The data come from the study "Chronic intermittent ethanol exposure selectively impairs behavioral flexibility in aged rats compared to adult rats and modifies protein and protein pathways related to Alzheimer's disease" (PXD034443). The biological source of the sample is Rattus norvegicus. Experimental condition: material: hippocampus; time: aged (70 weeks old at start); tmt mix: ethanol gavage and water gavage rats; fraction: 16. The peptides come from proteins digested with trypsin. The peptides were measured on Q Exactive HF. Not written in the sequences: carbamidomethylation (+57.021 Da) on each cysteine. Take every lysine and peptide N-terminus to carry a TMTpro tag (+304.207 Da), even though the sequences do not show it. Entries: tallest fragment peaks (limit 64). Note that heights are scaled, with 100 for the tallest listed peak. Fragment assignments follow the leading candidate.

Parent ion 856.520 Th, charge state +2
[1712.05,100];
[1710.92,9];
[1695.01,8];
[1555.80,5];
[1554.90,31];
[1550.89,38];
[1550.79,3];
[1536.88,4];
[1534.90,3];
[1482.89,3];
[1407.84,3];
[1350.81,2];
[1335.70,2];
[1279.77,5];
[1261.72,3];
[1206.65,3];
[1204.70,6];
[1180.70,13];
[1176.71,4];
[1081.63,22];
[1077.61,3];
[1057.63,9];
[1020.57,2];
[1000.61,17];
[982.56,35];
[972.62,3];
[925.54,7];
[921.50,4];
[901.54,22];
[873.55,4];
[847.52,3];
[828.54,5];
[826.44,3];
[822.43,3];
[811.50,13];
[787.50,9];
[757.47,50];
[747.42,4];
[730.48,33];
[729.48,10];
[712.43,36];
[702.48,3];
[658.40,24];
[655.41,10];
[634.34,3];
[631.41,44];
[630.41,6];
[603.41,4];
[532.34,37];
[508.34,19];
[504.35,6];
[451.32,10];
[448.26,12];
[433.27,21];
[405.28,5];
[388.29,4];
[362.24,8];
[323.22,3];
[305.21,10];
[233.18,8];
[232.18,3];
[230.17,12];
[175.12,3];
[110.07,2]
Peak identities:
- 451.32: y(1) +K
- 508.34: y(2) +G
- 655.41: y(3) +F
- 712.43: y(4) +G
- 811.50: y(5) +V
- 925.54: y(6) +N
- 982.56: y(7) +G
- 1081.63: y(8) +V
- 1180.70: y(9) +V
- 1279.77: y(10) +V
- 1350.81: y(11) +A
- 362.24: b(1) +G
- 433.27: b(2) +A
- 532.34: b(3) +V
- 631.41: b(4) +V
- 730.48: b(5) +V
- 787.50: b(6) +G
- 901.54: b(7) +N
- 1000.61: b(8) +V
- 1057.63: b(9) +G
- 1204.70: b(10) +F
- 1261.72: b(11) +G
- 405.28: a(2)
- 504.35: a(3)
- 603.41: a(4)
- 702.48: a(5)
- 873.55: a(7)
- 972.62: a(8)
- 1176.71: a(10)
- 847.52: prec-H2O^2
- 305.21: tag ion
Rank 1: GAVVVGNVGFGK (confidence 0.99)
Monoisotopic mass: 1711.0278 Da | Intensity explained: 53% | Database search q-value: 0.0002 | Protein match: Protein TANC1 (Tanc1, Q6F6B3) | Taxon: Rattus norvegicus | Precursor neutral mass: 1711.025 Da | Residues the ladder does not order: none